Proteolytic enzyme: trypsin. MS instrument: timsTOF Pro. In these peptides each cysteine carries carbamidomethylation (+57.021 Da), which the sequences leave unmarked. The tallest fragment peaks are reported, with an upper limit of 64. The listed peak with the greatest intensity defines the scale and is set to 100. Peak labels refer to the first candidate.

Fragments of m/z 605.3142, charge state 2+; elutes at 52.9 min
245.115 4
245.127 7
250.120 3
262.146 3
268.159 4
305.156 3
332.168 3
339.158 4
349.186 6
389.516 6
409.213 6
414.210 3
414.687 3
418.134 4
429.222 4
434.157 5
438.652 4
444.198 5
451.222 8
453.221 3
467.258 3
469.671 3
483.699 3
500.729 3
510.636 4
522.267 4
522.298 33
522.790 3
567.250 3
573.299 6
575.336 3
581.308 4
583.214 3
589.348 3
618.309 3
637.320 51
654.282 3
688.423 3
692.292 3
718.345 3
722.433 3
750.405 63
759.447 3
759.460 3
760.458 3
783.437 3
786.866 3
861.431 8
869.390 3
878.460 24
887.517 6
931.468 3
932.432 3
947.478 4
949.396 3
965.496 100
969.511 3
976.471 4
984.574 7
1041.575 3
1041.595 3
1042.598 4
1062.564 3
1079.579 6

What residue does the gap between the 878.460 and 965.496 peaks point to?
Gap 87.036: serine (S), residue mass 87.032.

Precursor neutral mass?
The calculation (m/z − 1.00728) × 2 returns 1208.614 Da.

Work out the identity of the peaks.
y2 = 262.15, y3 = 409.21, y4 = 522.30, y5 = 637.32, y6 = 750.41, y7 = 878.46, y8 = 965.50, b2 = 245.13, b5 = 573.30, y7-17 = 861.43, y8-18 = 947.48

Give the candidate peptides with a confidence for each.
MLSQLDLFSR
ID confidence: secure, 99%

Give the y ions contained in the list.
y2, y3, y4, y5, y6, y7 and y8.

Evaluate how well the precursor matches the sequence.
Taking 605.3184 as the calculated m/z, the error equals -7.0 ppm.

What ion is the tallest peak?
The annotation at m/z 965.496 is y8, which stands for the last 8 residues (SQLDLFSR), charge 1+.

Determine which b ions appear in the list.
b2 and b5.